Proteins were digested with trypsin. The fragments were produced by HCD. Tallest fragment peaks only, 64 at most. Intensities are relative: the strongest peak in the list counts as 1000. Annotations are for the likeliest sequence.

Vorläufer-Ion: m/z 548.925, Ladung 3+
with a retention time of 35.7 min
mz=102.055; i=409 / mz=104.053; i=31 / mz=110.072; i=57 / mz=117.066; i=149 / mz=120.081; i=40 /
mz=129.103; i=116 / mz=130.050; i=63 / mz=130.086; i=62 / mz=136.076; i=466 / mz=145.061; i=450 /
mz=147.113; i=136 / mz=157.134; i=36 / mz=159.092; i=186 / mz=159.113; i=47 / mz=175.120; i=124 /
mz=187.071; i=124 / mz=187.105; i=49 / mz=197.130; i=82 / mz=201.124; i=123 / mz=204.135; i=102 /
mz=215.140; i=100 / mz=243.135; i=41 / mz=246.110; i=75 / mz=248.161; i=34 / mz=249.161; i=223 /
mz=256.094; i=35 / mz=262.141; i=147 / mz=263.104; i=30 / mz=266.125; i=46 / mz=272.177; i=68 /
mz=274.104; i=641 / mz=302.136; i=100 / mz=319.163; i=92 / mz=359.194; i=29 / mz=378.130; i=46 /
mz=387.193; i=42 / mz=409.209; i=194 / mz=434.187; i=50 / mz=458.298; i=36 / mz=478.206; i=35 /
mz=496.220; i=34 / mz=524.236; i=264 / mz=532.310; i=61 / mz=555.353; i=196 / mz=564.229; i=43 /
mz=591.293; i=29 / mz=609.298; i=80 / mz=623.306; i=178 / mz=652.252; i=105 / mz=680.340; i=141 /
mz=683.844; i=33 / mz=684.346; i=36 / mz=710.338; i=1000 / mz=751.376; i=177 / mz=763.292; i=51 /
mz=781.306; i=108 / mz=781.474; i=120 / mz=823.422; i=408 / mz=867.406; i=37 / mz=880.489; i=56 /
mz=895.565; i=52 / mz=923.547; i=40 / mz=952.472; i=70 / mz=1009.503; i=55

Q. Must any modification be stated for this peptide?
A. Yes; deamidation on N13.

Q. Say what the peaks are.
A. 102.055 (immonium E), 104.053 (immonium M), 110.072 (immonium H), 129.103 (y1-H2O), 130.086 (y1-NH3), 147.113 (y1), 187.105 (y2-NH3), 204.135 (y2), 266.125 (b2), 302.136 (y3-NH3), 319.163 (y3), 434.187 (y4), 478.206 (b4-H2O), 496.220 (b4), 591.293 (b5-H2O), 609.298 (b5), 680.340 (b6), 751.376 (b7), 763.292 (y7-H2O), 781.306 (y7)

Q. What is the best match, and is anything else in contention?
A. HQETLAAIESMDN(deam)GK, 99%